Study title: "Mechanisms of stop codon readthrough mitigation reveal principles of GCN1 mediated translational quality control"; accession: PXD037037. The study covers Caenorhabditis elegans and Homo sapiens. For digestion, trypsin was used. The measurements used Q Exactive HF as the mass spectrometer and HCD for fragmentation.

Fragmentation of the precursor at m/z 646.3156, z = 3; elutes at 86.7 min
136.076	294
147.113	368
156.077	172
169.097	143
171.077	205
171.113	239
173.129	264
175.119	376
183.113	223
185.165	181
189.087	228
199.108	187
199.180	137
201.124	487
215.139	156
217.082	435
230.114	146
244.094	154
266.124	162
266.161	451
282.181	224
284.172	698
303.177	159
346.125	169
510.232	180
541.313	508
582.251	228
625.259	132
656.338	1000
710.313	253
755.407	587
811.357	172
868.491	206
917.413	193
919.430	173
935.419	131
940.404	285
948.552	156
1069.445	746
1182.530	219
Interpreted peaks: 147.113 y1, 284.172 y2, 541.313 y5, 656.338 y6, 755.407 y7, 868.491 y8, 217.082 b2, 346.125 b3, 582.251 b5, 710.313 b6, 811.357 b7, 940.404 b8, 1069.445 b9, 1182.530 b10, 266.161 y2-H2O, 189.087 a2, 173.129 int. SI-CO, 183.113 int. SI-H2O, 201.124 int. SI, 230.114 int. QT, 266.124 int. HQ
Best hit: TDEVHQTEELVDGSIHK (99%)
Calculated mass: 1935.9174 Da | Intensity explained: 69% | Source protein: Serpentine Receptor, class R (srr-4, O44618) | Protein positions: 3-19 | Organism: Caenorhabditis elegans | Observed mass: 1935.925 Da | Order taken from the database: T1-D2, V4-H5, G13-I15